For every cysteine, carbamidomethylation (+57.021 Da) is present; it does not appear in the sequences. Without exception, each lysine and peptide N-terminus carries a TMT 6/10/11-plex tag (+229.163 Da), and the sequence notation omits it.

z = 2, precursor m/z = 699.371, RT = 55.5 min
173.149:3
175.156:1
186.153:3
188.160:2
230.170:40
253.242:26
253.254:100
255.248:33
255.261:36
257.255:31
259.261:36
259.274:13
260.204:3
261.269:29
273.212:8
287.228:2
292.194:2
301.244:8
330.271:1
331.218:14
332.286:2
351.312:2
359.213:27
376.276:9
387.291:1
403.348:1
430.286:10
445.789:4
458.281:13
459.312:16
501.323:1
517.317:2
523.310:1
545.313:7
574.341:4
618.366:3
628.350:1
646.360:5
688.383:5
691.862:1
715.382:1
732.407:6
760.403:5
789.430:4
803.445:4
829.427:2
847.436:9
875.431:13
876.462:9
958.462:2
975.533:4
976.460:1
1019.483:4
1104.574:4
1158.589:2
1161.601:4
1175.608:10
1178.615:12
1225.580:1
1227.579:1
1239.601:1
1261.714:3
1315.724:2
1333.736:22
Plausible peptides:
- EVSTNDM(ox)K [very high, 99%]
Theoretical neutral mass: 1396.7274 Da
Cleavages seen: 7 of 7
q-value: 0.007
Taxon: Mytilus galloprovincialis
Measured neutral mass: 1396.727 Da
Order taken from the database: none
Annotated peaks:
173.149:3 (?)
175.156:1 (?)
186.153:3 (?)
188.160:2 (?)
230.170:40 (whole tag)
253.242:26 (?)
253.254:100 (?)
255.248:33 (?)
255.261:36 (?)
257.255:31 (?)
259.261:36 (?)
259.274:13 (?)
260.204:3 (?)
261.269:29 (?)
273.212:8 (?)
287.228:2 (?)
292.194:2 (?)
301.244:8 (?)
330.271:1 (?)
331.218:14 (a1)
332.286:2 (?)
351.312:2 (?)
359.213:27 (b1)
376.276:9 (y1)
387.291:1 (?)
403.348:1 (?)
430.286:10 (a2)
445.789:4 (?)
458.281:13 (b2)
459.312:16 (y2-CH4SO)
501.323:1 (?)
517.317:2 (a3)
523.310:1 (y2)
545.313:7 (b3)
574.341:4 (y3-CH4SO)
618.366:3 (a4)
628.350:1 (b4-H2O)
646.360:5 (b4)
688.383:5 (y4-CH4SO)
691.862:1 (?)
715.382:1 (?)
732.407:6 (a5)
760.403:5 (b5)
789.430:4 (y5-CH4SO)
803.445:4 (?)
829.427:2 (?)
847.436:9 (a6)
875.431:13 (b6)
876.462:9 (y6-CH4SO)
958.462:2 (b7-CH4SO)
975.533:4 (y7-CH4SO)
976.460:1 (?)
1019.483:4 (?)
1104.574:4 (?)
1158.589:2 (?)
1161.601:4 (?)
1175.608:10 (?)
1178.615:12 (?)
1225.580:1 (?)
1227.579:1 (?)
1239.601:1 (?)
1261.714:3 (?)
1315.724:2 (?)
1333.736:22 (?)

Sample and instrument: Organism of origin: Mytilus galloprovincialis. Sample conditions: material: oocytes; multiplexed conditions: seawater control, DMSO 1.5 M, ethylene glycol 1.5 M, each cryoprotectant with flash freezing or monitored slow freezing; fraction: 3. Protein cleavage by trypsin. The spectra were recorded on LTQ Orbitrap Elite.